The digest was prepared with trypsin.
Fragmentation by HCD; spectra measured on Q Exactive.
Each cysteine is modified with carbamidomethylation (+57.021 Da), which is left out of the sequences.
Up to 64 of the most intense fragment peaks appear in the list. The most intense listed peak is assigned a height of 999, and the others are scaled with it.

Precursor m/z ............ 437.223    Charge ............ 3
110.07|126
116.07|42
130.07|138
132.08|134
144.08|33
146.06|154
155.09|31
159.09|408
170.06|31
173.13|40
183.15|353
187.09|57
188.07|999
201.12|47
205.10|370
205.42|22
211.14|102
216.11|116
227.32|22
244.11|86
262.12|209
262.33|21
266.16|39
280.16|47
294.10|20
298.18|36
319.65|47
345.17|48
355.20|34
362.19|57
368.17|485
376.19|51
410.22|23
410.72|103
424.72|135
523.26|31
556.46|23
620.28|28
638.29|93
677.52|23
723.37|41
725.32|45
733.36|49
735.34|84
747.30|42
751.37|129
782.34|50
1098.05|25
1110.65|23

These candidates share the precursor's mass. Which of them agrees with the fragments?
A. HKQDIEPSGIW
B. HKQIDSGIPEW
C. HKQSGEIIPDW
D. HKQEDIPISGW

HKQEDIPISGW, listed as D.

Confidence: firm
Annotation:
  110.07 imm(H)
  159.09 imm(W)
  187.09 y1-H2O
  205.10 y1
  244.11 y2-H2O
  262.12 y2
  266.16 b2
  280.16 internal PIS-H2O
  298.18 internal PIS
  319.65 b5++
  355.20 internal PISG
  376.19 b6++
  424.72 b7++
  523.26 b4
  620.28 b5-H2O
  638.29 b5
  733.36 b6-H2O
  751.37 b6